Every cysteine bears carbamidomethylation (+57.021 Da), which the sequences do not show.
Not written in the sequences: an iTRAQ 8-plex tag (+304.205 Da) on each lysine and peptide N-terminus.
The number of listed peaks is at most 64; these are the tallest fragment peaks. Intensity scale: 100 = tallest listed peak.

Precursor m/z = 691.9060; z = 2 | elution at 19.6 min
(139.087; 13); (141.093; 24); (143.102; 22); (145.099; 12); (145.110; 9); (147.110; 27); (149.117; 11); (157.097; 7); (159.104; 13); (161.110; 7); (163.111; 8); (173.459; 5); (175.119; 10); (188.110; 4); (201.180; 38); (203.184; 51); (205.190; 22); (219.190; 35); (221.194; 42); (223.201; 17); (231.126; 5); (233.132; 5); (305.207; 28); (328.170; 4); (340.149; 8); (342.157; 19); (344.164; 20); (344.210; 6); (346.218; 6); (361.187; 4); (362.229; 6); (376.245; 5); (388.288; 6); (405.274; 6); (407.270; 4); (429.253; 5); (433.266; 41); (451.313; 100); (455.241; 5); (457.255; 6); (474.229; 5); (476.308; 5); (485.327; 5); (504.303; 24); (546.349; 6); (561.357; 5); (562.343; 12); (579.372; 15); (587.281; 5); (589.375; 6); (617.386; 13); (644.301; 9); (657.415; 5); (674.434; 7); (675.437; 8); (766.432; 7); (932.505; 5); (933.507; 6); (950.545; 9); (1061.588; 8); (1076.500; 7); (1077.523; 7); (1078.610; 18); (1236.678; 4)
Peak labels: 451.31 is y1, 766.43 is y4, 950.55 is y6, 433.27 is b1, 504.30 is b2, 617.39 is b3, 932.51 is b6, 933.51 is y6-17, 405.27 is a1, 476.31 is a2, 305.21 is tag ion
Best hit: QAISNNK
Posterior probability: 60%
Observed mass: 1381.797 Da

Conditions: In terms of species, the sample is from Sus scrofa domesticus. Experimental condition: run type: fraction series; strain: Duroc x Landrace x Large White crossbred; material: longissimus dorsi skeletal muscle; multiplexed diets: control (1.31% lysine), lysine deficiency (0.83% lysine), lysine rescue, pooled reference; fraction: 12. Protein digestion was performed with trypsin. Recorded with HCD fragmentation (instrument: Orbitrap Fusion).